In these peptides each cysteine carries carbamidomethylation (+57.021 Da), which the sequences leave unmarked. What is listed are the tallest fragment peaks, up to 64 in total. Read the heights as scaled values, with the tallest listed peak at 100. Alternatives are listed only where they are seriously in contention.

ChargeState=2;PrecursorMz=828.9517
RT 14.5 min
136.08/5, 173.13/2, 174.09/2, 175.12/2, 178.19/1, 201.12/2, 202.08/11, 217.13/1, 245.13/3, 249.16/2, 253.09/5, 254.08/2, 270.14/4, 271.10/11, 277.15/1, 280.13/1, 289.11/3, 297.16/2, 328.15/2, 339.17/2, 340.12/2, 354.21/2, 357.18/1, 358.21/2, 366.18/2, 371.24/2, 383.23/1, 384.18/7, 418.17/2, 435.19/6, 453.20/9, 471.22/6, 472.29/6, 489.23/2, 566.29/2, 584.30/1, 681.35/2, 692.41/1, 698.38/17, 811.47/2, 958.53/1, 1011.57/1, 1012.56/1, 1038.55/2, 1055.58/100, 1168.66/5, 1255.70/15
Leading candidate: NSSISIPFIPETPVR [confident, 99%]
Theoretical neutral mass: 1655.8883 Da
Intensity explained: 80%
Cleavages seen: 11 of 14
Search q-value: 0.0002
Neutral mass: 1655.889 Da
Order not fixed by the main ion series: N1-S2, P10-E11, P13-V14
Identified fragments:
136.08/5 <none>, 173.13/2 <int SI-CO>, 174.09/2 <a2>, 175.12/2 <y1>, 178.19/1 <none>, 201.12/2 <int SI>, 202.08/11 <b2>, 217.13/1 <int PF-CO>, 245.13/3 <int PF>, 249.16/2 <none>, 253.09/5 <none>, 254.08/2 <none>, 270.14/4 <none>, 271.10/11 <b3-H2O>, 277.15/1 <none>, 280.13/1 <none>, 289.11/3 <b3>, 297.16/2 <none>, 328.15/2 <int PET>, 339.17/2 <none>, 340.12/2 <none>, 354.21/2 <y3-NH3>, 357.18/1 <none>, 358.21/2 <int IPF>, 366.18/2 <none>, 371.24/2 <y3>, 383.23/1 <none>, 384.18/7 <b4-H2O>, 418.17/2 <none>, 435.19/6 <none>, 453.20/9 <none>, 471.22/6 <b5-H2O>, 472.29/6 <y4>, 489.23/2 <b5>, 566.29/2 <none>, 584.30/1 <b6-H2O>, 681.35/2 <b7-H2O>, 692.41/1 <none>, 698.38/17 <y6>, 811.47/2 <y7>, 958.53/1 <y8>, 1011.57/1 <none>, 1012.56/1 <none>, 1038.55/2 <b10-H2O>, 1055.58/100 <y9>, 1168.66/5 <y10>, 1255.70/15 <y11>

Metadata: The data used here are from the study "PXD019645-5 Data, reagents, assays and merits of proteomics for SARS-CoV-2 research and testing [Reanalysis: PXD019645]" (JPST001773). Digestion enzyme: trypsin. Acquisition instrument: Orbitrap Fusion Lumos.